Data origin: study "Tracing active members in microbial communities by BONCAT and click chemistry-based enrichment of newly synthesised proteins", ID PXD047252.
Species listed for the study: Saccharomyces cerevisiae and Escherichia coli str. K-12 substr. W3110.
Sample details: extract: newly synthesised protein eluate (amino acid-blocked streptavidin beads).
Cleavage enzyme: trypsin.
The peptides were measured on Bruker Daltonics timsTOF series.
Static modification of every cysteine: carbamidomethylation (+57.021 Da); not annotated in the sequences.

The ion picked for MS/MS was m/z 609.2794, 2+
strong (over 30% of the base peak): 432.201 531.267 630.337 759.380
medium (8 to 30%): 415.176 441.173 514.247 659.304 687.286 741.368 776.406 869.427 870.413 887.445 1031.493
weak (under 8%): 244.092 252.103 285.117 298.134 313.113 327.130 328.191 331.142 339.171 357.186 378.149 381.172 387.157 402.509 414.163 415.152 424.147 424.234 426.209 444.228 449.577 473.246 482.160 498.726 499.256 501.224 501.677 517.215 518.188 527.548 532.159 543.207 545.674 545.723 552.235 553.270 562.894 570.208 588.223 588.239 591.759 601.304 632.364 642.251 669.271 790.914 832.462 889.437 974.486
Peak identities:
- 432.201: y3+
- 531.267: y4+
- 630.337: y5+
- 759.380: y6+
- 887.445: y7+
- 444.228: y7++
- 1031.493: y9+
- 244.092: b3+
- 588.223: b6+
- 687.286: b7+
- 415.176: y3-NH3+
- 514.247: y4-NH3+
- 741.368: y6-H2O+
- 869.427: y7-H2O+
- 870.413: y7-NH3+
- 313.113: b4-H2O+
- 441.173: b5-H2O+
- 570.208: b6-H2O+
- 669.271: b7-H2O+
Peptide: ADGSQEVVPCR (very high)
PTMs: only the fixed ones
Elemental formula: C48H80N16O19S
Share of listed intensity explained: 69%
Backbone bonds with an ion: 7 of 10
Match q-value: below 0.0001
Organism: Escherichia coli
Order not fixed by the main ion series: A1-D2, P9-R11